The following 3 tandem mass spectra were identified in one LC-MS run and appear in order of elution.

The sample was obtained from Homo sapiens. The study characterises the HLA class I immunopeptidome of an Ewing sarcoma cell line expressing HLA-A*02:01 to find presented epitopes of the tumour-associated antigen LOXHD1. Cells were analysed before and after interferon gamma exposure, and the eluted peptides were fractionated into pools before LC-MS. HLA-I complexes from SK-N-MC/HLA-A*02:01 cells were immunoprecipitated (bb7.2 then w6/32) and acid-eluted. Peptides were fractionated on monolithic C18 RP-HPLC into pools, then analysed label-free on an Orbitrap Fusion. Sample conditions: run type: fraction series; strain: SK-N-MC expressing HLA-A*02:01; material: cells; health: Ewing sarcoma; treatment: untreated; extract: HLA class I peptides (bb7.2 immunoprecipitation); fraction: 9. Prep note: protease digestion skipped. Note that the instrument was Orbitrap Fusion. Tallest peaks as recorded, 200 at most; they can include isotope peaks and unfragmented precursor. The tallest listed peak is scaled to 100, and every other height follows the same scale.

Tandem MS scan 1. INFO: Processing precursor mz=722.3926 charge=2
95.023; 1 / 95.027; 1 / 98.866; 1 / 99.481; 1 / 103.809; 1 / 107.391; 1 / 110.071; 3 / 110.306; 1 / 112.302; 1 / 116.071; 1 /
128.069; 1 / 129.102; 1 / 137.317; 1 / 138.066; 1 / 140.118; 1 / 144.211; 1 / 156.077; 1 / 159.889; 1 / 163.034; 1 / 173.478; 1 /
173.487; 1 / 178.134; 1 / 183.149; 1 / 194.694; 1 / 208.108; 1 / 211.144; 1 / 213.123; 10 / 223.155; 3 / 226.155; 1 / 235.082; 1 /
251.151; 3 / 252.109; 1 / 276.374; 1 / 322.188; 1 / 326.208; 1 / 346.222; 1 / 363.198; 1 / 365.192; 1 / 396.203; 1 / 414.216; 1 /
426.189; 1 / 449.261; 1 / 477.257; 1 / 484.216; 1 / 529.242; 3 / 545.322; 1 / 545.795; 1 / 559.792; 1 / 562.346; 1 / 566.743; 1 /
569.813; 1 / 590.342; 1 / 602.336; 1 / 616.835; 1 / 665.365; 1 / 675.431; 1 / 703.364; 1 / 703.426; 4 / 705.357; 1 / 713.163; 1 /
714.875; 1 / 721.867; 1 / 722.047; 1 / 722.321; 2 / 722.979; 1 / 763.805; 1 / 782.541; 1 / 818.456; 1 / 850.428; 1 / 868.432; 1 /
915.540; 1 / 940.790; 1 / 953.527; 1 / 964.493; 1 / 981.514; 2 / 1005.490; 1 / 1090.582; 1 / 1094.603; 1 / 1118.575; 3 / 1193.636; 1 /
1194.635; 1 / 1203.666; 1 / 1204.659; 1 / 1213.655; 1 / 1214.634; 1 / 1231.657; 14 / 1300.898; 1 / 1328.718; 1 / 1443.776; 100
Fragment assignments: precursor 1443.776 | b10 1231.657 | y2 213.123 | int PKNHIL 703.426 | imm. H 110.071 | b2 251.151 | b4 529.242 | a2 223.155 | b9 1118.575 | b3-H2O 396.203 | y10 1193.636 | int PKNHI 590.342 | b11 1328.718 | y1 116.071 | a10 1203.666 | y8 915.540 | b7 868.432 | b10-NH3 1214.634 | int PKNH 477.257 | a9 1090.582 | b9++ 559.792 | b10-H2O 1213.655 | int NHI 365.192 | b7-H2O 850.428 | a10 isotope 1204.659 | b3 414.216 | b8 1005.490 | y3 326.208 | y10 isotope 1194.635
Peptide: HLYDPKNHILPP (0.90)
Precursor error: +2.5 ppm
Share of listed intensity explained: 88%
Bonds covered: 8 of 11

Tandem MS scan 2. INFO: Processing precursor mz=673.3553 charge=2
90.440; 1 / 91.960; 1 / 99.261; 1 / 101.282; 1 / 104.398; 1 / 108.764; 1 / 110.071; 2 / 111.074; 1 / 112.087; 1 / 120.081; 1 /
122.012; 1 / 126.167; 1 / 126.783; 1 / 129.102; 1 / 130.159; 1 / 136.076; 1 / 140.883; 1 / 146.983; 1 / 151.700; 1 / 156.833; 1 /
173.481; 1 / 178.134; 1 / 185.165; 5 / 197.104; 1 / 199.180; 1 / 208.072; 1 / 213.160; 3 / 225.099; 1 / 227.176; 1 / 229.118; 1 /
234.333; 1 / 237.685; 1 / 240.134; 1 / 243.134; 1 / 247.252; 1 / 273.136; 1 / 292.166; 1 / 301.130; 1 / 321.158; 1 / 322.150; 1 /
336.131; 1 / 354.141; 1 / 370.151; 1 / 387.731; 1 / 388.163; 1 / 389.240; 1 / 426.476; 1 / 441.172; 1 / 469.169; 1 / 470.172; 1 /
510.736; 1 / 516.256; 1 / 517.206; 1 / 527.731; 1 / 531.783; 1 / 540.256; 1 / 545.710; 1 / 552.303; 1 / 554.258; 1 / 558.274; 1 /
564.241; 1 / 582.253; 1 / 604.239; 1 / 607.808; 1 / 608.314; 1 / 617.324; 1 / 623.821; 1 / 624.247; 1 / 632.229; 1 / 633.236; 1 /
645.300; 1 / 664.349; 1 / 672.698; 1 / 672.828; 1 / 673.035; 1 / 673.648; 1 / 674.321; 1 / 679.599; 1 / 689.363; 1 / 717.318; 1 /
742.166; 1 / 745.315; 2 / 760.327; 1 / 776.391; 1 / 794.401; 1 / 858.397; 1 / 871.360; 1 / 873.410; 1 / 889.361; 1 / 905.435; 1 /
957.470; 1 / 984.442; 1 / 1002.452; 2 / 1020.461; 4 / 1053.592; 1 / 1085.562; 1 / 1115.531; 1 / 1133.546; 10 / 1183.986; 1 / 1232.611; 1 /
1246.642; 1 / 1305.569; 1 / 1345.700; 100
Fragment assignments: precursor 1345.700 | y9 1133.546 | a2 185.165 | y8 1020.461 | b2 213.160 | y8-H2O 1002.452 | imm. H 110.071 | b10++ 607.808 | y7 905.435 | b9 1085.562 | y6 776.391 | y2-H2O 243.134 | y9-H2O 1115.531 | y5 689.363 | y10++ 623.821 | y4 552.303 | b8 957.470 | b7 794.401 | y10 1246.642 | y3 389.240 | y8++ 510.736 | y9-H2O++ 558.274 | b10++ isotope 608.314 | precursor-H2O++ 664.349 | imm. Y 136.076 | imm. H isotope 111.074
Peptide: VILDESHYKEL (0.90)
Precursor error: +2.6 ppm
Share of listed intensity explained: 84%
Bonds covered: 10 of 10

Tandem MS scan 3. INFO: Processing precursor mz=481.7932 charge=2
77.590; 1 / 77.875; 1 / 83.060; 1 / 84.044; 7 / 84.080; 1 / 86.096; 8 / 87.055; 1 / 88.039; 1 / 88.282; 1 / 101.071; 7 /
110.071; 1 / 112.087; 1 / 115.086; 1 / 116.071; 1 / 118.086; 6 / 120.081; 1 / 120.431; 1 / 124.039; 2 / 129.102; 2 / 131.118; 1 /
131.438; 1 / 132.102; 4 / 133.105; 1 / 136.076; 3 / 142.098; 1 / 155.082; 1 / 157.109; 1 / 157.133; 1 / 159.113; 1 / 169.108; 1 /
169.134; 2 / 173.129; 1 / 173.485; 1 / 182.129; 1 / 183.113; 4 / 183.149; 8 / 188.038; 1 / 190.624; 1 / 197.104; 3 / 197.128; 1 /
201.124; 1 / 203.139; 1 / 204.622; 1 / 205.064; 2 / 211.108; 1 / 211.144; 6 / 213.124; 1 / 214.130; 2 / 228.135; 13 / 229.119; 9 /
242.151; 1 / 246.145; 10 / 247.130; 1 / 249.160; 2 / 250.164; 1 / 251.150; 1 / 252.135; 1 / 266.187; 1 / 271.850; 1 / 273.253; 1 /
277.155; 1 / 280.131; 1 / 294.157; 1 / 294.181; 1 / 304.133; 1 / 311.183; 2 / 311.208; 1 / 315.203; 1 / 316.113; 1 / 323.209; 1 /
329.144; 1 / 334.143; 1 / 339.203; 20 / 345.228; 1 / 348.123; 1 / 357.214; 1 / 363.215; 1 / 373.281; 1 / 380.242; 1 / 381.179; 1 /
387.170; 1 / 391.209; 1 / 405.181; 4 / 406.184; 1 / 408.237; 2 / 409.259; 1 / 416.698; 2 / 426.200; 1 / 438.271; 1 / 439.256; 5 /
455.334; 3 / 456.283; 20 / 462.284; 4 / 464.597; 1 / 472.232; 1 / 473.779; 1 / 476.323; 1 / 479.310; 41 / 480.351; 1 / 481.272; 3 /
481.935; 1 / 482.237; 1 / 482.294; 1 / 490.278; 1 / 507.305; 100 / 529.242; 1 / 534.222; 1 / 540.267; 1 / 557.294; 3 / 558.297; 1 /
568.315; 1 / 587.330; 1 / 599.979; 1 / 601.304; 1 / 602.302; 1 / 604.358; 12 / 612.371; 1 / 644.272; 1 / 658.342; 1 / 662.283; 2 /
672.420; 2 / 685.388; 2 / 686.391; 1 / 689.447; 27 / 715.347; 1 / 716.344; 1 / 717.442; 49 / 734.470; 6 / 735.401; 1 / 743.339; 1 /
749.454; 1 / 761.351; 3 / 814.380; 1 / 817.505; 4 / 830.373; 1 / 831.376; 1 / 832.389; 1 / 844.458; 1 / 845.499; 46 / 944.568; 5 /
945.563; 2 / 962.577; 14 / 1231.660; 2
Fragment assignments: b5 507.305 | b7 717.442 | b8 845.499 | a5 479.310 | a7 689.447 | y4 456.283 | int PLQ 339.203 | precursor 962.577 | y2-H2O 228.135 | b6 604.358 | y2 246.145 | y2-NH3 229.119 | int PL-CO 183.149 | imm. L/I 86.096 | imm. Q 101.071 | imm. Q-NH3 84.044 | y1 118.086 | int PL 211.144 | y4-NH3 439.256 | a8 817.505 | b2-NH3 197.104 | b2 214.130 | b4 408.237 | b3 311.183 | int PV-CO 169.134 | b5-NH3 490.278 | int LQ 242.151 | imm. R-NH3 112.087 | int GP 155.082 | b4++ 204.622 | y7 749.454 | b4-NH3 391.209 | int PPV 294.181 | int PV 197.128 | b3-NH3 294.157 | b6-NH3 587.330 | y4-H2O 438.271 | int GPP 252.135 | a4 380.242
Peptide: RGPPVPLQV (0.99)
Precursor error: +1.0 ppm
Share of listed intensity explained: 79%
Bonds covered: 7 of 8
Probably mixed in: GM[Oxidation]VTPVNDL (2+, m/z 481.24): y1 132.102 | b2 205.064 | y2 247.130 | b3 304.133 | b4 405.181 | y5 557.294 | b6 601.304 | y6 658.342 | b7 715.347 | b8 830.373